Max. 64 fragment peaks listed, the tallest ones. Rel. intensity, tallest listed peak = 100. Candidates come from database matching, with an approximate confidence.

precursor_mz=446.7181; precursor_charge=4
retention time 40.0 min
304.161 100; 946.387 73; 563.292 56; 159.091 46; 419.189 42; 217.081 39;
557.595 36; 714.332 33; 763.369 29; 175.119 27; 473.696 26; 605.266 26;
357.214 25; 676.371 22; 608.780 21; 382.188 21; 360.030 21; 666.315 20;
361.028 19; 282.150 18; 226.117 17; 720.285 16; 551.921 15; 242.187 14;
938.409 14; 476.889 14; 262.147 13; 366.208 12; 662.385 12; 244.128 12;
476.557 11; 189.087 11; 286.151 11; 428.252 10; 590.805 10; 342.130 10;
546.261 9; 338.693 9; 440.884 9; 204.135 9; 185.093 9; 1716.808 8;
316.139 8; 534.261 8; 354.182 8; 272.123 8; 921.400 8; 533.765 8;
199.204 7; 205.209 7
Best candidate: IKDPNAAKPEDWDER
Conf.: 0.99
Mods: none; Mass error: -5.8 ppm; Intensity explained: 53%; Backbone bonds with an ion: 10 of 14; Protein: Calreticulin (H671_3g9525, G3HCX8); Location: 208-222; Order not fixed by the main ion series: P4-N5, A6-K8, P9-E10
Peak assignments:
- 304.161: y2
- 946.387: y7
- 159.091: W immonium
- 419.189: y3
- 557.595: y14³⁺
- 714.332: y12²⁺
- 175.119: y1
- 473.696: y7²⁺
- 605.266: y4
- 357.214: b3
- 608.780: y10²⁺
- 720.285: y5
- 242.187: b2
- 476.889: y12³⁺ iso1
- 244.128: internal-KD
- 476.557: y12³⁺
- 286.151: y2-H2O
- 342.130: internal-PED

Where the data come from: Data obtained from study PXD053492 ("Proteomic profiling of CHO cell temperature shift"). The sample was prepared from Cricetulus griseus. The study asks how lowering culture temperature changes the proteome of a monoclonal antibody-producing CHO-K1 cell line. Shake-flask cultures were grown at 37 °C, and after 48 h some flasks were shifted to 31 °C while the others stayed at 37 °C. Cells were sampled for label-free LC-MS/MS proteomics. Sample details: strain: CHO-K1 (monoclonal antibody producing); material: cells; medium: SFM-II; treatment: temperature shift to 31 °C. The proteins were cleaved with trypsin. Instrument and fragmentation method: Orbitrap Eclipse, HCD.